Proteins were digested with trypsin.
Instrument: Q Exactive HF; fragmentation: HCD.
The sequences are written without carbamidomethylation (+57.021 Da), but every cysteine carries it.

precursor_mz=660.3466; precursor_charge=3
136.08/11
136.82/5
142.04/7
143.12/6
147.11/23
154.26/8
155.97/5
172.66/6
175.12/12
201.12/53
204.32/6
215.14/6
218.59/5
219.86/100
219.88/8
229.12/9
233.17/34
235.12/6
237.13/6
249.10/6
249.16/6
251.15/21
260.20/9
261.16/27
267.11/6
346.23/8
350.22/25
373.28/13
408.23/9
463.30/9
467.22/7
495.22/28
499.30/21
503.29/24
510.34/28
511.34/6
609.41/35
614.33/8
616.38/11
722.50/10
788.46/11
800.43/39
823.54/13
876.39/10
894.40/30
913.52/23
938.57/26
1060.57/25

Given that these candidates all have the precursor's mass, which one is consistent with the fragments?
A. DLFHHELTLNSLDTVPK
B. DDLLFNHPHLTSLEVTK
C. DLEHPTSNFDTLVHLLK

Answer: C

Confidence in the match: confident, 99%
Matched peaks: 147.11 (y1+), 201.12 (a2+), 229.12 (b2+), 260.20 (y2+), 350.22 (internal LVH), 373.28 (y3+), 463.30 (internal LVHL), 495.22 (b4+), 510.34 (y4+), 609.41 (y5+), 722.50 (y6+), 823.54 (y7+), 876.39 (b8-H2O+), 894.40 (b8+), 938.57 (y8+)